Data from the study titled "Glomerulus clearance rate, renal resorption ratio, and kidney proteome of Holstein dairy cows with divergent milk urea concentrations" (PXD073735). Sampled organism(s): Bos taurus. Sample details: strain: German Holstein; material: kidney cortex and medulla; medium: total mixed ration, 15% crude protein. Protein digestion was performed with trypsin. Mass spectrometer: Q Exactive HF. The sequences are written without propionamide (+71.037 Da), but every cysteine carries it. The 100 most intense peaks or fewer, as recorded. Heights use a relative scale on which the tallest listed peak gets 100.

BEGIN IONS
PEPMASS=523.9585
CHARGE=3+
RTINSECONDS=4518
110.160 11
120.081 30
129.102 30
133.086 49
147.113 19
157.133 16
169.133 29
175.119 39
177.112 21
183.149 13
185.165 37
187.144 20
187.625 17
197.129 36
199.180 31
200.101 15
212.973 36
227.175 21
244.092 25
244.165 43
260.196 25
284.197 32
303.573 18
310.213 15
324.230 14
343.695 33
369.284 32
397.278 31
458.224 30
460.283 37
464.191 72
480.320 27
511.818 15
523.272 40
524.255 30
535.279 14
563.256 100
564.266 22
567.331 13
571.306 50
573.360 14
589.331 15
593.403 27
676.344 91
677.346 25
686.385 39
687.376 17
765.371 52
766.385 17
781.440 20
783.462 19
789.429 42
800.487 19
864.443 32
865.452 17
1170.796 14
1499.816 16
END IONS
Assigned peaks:
m/z 175.12: y1+
m/z 464.19: y3+
m/z 563.26: y4+
m/z 676.34: y5+
m/z 789.43: y6+
m/z 458.22: b4+
m/z 571.31: b5+
m/z 781.44: b7+
m/z 197.13: b2-H2O+
m/z 187.14: a2+
m/z 324.23: int LPL
m/z 677.35: y5+ 13C
Possible peptides:
1. LTDQLPLIIVCDR	very high, 99%
Calculated monoisotopic mass: 1568.8596 Da
Bond coverage: 7 of 12
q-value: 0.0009
Protein's organism: Bos taurus
Precursor neutral mass: 1568.854 Da
Residues whose order the peaks leave open: L1-Q4, P6-L7, C11-D12
Likely co-fragmented peptide: ILGIPVIVTEQYPK, charge 3, m/z 523.98; its peaks: y1+ 147.11, b2+ 227.18, y2+ 244.17, b3+ 284.20, b4+ 397.28, b6+ 593.40, y6+ 765.37, y7+ 864.44